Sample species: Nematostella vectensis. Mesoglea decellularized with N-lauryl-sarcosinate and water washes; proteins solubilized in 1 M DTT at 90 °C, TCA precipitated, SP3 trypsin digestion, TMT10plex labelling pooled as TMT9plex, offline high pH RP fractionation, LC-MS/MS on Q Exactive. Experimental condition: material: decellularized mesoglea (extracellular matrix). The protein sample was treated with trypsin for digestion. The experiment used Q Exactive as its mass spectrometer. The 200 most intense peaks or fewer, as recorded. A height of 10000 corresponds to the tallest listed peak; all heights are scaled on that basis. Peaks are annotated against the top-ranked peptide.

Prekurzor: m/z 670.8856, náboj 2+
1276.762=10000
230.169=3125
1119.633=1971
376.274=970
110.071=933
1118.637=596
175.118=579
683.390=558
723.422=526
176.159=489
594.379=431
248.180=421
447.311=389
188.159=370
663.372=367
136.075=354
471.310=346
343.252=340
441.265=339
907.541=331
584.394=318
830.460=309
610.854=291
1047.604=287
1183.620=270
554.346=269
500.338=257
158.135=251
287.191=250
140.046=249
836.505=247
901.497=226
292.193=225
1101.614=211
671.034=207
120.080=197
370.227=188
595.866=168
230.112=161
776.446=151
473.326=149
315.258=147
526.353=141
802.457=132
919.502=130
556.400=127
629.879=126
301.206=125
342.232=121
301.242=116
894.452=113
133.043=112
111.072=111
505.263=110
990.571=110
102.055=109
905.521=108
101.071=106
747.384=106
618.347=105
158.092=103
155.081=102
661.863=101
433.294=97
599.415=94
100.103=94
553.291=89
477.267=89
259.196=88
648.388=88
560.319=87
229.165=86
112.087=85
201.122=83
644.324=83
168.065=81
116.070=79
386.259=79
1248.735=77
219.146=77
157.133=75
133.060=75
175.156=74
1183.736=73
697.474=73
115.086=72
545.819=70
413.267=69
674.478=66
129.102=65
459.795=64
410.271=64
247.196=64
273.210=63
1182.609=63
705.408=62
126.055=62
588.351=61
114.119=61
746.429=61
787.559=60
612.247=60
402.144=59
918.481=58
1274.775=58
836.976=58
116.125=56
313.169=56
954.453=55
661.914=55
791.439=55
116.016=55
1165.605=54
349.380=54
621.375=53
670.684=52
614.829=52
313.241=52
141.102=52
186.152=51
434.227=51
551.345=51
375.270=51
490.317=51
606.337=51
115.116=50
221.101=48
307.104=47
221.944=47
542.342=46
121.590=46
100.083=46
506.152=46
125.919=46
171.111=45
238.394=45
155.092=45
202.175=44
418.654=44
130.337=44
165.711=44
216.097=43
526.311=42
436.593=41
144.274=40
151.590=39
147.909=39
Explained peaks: 102.055 = Imm-E, 120.080 = Imm-F, 230.169 = intact tag, 259.196 = a1, 287.191 = b1, 370.227 = b2-CH4SO, 376.274 = y1, 434.227 = b2, 441.265 = b3-CH4SO, 447.311 = y2, 477.267 = a3, 505.263 = b3, 554.346 = b4-CH4SO, 594.379 = y3, 618.347 = b4, 683.390 = b5-CH4SO, 705.408 = y4-H2O, 723.422 = y4, 747.384 = b5, 830.460 = b6-CH4SO, 836.505 = y5, 894.452 = b6, 901.497 = b7-CH4SO, 907.541 = y6
Sequence: (+229.16)-GM(+15.99)AIEFAK(+229.16) (strong)
Mods: a TMT 6/10/11-plex tag on the N-terminus, oxidation on M2 and a TMT 6/10/11-plex tag on K8
Molecular formula: C55[13C]8H103N11[15N]2O16S
Monoisotopic mass: 1339.7576 Da
Precursor mass error: -0.7 ppm
Backbone bonds with an ion: 7 of 7
Protein match: Epidermal retinol dehydrogenase 2 (NEMVEDRAFT_v1g194889, A7SZ09)
Protein's organism: Nematostella vectensis